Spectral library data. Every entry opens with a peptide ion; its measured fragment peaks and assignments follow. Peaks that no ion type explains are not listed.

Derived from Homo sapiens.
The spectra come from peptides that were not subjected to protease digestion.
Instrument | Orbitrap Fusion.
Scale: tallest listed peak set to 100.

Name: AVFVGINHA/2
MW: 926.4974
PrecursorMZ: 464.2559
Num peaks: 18
110.071 31 imm(H)
120.080 91 imm(F)
143.117 91 a(2)
171.112 32 b(2)
219.149 51 int. VF-28
227.114 48 y(2)
247.144 10 int. VF
252.109 18 int. NH
285.155 14 int. GIN
318.181 14 b(3)
324.130 15 y(3)-17
341.157 34 y(3)
422.215 12 int. GINH
494.235 23 y(5)-17
511.261 100 y(5)
593.306 11 y(6)-17
610.330 37 y(6)
757.400 44 y(7)
Confidence in the match: 99%

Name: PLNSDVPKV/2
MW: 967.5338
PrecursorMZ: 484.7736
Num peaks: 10
118.086 14 y(1)
183.149 85 a(2)
211.143 38 b(2)
229.153 18 y(2)-17
246.181 27 y(2)
317.110 38 int. NSD
325.186 20 b(3)
343.234 100 y(3)
527.244 47 b(5)
758.403 38 y(7)
Confidence in the match: 99%